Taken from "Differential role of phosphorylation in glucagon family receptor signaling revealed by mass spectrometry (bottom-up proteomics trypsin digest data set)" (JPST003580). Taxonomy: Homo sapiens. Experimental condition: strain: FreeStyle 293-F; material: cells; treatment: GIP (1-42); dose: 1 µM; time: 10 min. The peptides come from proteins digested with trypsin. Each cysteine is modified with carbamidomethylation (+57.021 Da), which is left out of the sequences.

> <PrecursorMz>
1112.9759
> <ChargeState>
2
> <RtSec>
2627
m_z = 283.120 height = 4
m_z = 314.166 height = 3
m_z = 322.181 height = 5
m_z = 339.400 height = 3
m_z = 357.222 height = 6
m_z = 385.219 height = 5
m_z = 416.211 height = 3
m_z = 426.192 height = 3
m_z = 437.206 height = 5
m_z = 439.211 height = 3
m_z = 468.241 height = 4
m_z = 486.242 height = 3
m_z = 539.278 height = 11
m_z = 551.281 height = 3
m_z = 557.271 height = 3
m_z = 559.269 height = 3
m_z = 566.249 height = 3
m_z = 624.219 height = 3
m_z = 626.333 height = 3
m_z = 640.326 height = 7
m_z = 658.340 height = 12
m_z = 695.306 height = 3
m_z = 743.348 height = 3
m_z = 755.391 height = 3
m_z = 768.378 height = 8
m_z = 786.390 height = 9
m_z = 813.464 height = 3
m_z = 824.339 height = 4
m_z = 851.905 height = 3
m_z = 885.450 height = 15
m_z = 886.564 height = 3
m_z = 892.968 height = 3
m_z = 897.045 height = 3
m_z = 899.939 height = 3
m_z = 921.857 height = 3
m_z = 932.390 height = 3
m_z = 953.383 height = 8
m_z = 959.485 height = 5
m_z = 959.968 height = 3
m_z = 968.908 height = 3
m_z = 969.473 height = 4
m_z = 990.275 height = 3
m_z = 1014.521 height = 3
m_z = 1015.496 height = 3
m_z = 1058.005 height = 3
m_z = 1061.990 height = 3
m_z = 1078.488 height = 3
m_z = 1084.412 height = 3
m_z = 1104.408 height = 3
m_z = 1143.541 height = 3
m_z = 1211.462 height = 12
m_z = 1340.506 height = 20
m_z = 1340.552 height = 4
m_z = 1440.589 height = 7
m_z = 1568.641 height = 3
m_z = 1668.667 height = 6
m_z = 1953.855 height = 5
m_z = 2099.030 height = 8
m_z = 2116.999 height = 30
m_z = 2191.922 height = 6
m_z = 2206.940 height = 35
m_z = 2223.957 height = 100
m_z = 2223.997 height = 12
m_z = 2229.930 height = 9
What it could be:
1) AAELTATQVEEEEEEEDFR, 0.99
Molecular formula: C92H141N23O41 | Precursor mass error: -12.7 ppm | Explained intensity: 32% | Bonds covered: 13 of 18
Annotation: 314.166 -> internal AEL, 322.181 -> y2, 437.206 -> y3, 468.241 -> b5-H2O, 539.278 -> b6-H2O, 566.249 -> y4, 640.326 -> b7-H2O, 658.340 -> b7, 695.306 -> y5, 768.378 -> b8-H2O, 786.390 -> b8, 824.339 -> y6, 885.450 -> b9, 953.383 -> y7, 968.908 -> y16-NH3^2, 1014.521 -> b10, 1143.541 -> b11, 1211.462 -> y9, 1340.506 -> y10, 1668.667 -> y13, 1953.855 -> y16